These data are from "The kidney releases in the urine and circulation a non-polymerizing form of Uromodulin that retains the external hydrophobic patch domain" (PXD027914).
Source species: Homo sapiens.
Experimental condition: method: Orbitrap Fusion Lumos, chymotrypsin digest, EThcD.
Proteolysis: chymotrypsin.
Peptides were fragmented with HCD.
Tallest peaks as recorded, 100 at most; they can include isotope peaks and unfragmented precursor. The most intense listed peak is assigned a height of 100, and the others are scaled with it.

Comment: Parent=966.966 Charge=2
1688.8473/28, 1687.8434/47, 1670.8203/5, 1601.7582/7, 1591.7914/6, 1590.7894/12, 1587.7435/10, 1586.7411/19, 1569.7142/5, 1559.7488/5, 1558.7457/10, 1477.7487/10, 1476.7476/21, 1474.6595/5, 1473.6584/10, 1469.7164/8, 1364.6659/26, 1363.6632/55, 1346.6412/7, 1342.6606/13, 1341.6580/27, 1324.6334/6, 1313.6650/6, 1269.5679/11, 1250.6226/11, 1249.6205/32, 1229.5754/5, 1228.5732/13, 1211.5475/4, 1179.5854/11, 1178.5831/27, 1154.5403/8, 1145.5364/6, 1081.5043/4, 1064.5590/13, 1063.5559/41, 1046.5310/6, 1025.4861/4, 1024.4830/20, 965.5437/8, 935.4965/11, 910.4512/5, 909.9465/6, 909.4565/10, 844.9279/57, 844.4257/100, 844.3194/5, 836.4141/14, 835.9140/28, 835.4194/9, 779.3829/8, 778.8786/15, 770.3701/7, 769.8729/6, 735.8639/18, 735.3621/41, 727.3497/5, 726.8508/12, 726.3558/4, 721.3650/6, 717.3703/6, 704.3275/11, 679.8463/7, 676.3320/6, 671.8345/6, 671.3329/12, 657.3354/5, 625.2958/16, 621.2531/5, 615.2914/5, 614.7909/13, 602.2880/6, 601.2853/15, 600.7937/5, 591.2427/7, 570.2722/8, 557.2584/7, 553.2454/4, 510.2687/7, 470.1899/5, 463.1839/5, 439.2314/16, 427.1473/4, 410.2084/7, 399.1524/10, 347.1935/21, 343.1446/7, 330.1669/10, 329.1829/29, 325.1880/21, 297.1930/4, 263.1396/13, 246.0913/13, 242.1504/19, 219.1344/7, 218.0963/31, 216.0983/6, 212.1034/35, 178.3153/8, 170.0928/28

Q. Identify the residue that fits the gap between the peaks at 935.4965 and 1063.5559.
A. Subtraction gives 128.0594, which matches the residue mass of glutamine (Q) (128.0586).

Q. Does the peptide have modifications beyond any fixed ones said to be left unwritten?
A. Yes, modified as follows: deamidation on N11.

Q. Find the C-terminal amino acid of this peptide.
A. L/I (leucine or isoleucine).

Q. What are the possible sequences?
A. NMPNLNADQRN[+0.9840]GFIQSL - 99%

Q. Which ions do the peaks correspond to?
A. internal-PN at 212.1034 | internal-QS at 216.0983 | a2 at 218.0963 | y2 at 219.1344 | internal-IQ at 242.1504 | b2 at 246.0913 | internal-PNL at 325.1880 | y3-18 at 329.1829 | y3-17 at 330.1669 | b3 at 343.1446 | y3 at 347.1935 | internal-PNLN at 439.2314 | internal-PNLNA at 510.2687 | b5-17 at 553.2454 | b5 at 570.2722 | internal-PNLNAD at 625.2958 | y15-18^2+ at 835.4194 | y15-17^2+ at 835.9140 | y15-17^2+ isotope at 836.4141 | y15^2+ at 844.4257 | y15^2+ isotope at 844.9279 | y16^2+ at 909.9465 | y16^2+ isotope at 910.4512 | y8 at 935.4965 | y9-17 at 1046.5310 | y9 at 1063.5559 | y9 isotope at 1064.5590 | b10 at 1154.5403 | y10 at 1178.5831 | y10 isotope at 1179.5854 | y11 at 1249.6205 | y11 isotope at 1250.6226 | b11 at 1269.5679 | y12-17 at 1346.6412 | y12 at 1363.6632 | y12 isotope at 1364.6659 | b13 at 1473.6584 | b13 isotope at 1474.6595 | y13 at 1476.7476 | y13 isotope at 1477.7487 | a14 at 1558.7457 | a14 isotope at 1559.7488 | b14-17 at 1569.7142 | b14 at 1586.7411 | b14 isotope at 1587.7435 | y14 at 1590.7894 | y14 isotope at 1591.7914 | y15-17 at 1670.8203 | y15 at 1687.8434 | y15 isotope at 1688.8473